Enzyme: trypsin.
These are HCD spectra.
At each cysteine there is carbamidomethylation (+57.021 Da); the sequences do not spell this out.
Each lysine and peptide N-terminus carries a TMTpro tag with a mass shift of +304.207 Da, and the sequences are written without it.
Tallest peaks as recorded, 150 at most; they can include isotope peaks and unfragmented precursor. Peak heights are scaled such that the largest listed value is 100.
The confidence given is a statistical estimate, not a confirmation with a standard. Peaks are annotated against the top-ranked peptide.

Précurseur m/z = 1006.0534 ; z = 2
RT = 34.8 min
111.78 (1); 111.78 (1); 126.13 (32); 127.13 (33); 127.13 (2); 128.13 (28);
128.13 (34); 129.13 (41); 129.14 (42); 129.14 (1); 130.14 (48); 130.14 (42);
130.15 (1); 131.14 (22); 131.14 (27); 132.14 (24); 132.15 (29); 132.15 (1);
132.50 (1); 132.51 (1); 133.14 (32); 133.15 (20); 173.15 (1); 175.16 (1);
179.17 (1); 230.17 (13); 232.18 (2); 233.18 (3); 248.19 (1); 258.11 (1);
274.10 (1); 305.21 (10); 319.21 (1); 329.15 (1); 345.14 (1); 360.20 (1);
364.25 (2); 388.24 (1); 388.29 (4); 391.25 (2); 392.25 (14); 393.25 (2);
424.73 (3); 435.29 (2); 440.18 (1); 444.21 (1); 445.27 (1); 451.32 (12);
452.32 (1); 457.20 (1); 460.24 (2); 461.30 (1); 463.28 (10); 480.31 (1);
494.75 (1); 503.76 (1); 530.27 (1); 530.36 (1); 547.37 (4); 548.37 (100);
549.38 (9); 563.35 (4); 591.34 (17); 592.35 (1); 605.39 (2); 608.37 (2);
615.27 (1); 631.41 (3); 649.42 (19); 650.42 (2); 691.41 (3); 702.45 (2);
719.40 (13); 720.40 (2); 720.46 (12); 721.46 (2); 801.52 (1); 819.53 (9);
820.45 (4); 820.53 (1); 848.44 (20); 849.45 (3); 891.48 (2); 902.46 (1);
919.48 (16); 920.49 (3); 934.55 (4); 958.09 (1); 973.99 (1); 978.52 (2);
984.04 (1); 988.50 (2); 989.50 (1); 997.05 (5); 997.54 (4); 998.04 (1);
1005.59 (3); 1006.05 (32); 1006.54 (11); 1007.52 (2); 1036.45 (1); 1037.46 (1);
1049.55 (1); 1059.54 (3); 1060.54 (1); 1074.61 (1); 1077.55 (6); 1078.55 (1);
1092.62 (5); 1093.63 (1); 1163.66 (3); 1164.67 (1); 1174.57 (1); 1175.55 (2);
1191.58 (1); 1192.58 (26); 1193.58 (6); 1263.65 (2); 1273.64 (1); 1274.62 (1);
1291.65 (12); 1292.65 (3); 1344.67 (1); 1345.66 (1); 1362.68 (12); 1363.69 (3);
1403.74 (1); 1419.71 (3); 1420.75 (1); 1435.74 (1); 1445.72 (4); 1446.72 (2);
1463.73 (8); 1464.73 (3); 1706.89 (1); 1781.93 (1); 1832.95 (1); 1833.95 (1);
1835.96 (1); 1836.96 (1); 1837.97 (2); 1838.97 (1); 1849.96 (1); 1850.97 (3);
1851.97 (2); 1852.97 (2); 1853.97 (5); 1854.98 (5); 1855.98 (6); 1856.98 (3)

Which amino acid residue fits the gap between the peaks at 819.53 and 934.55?
Difference 115.02, in line with aspartate (D) (residue mass 115.03).

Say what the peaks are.
126.13 reporter
127.13 reporter
127.13 reporter
128.13 reporter
128.13 reporter
129.13 reporter
129.14 reporter
129.14 reporter
130.14 reporter
130.14 reporter
130.15 reporter
131.14 reporter
131.14 reporter
132.14 reporter
132.15 reporter
132.15 reporter
133.14 reporter
133.15 reporter
258.11 QE internal
274.10 SAD internal
305.21 intact tag
329.15 QEA internal
345.14 ASAD internal
364.25 a1
392.25 b1
393.25 b1 isotope
435.29 a2
445.27 b2-H2O
451.32 y1
452.32 y1 isotope
457.20 AQQE internal
463.28 b2
530.36 y2-H2O
548.37 y2
549.38 y2 isotope
563.35 a3
591.34 b3
592.35 b3 isotope
631.41 y3-H2O
649.42 y3
650.42 y3 isotope
691.41 a4
702.45 y4-H2O
719.40 b4
720.40 b4 isotope
720.46 y4
721.46 y4 isotope
801.52 y5-H2O
819.53 y5
820.45 a5
820.53 y5 isotope
848.44 b5
849.45 b5 isotope
891.48 a6
902.46 b6-NH3
919.48 b6
920.49 b6 isotope
934.55 y6
988.50 b7-H2O
989.50 b7-H2O isotope
997.05 prec-H2O^2
997.54 prec-H2O^2 isotope
998.04 prec-H2O^2 2nd isotope
1006.05 prec^2
1049.55 a8
1059.54 b8-H2O
1060.54 b8-H2O isotope
1074.61 y8-H2O
1077.55 b8
1078.55 b8 isotope
1092.62 y8
1093.63 y8 isotope
1163.66 y9
1164.67 y9 isotope
1174.57 b9-H2O
1175.55 b9-NH3
1192.58 b9
1193.58 b9 isotope
1263.65 a10
1273.64 b10-H2O
1274.62 b10-NH3
1291.65 b10
1292.65 b10 isotope
1344.67 b11-H2O
1345.66 b11-NH3
1362.68 b11
1363.69 b11 isotope
1403.74 y11-NH3
1435.74 a12
1445.72 b12-H2O
1446.72 b12-H2O isotope
1463.73 b12
1464.73 b12 isotope

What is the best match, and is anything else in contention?
SAQQEASADVATPK (confidence 99%)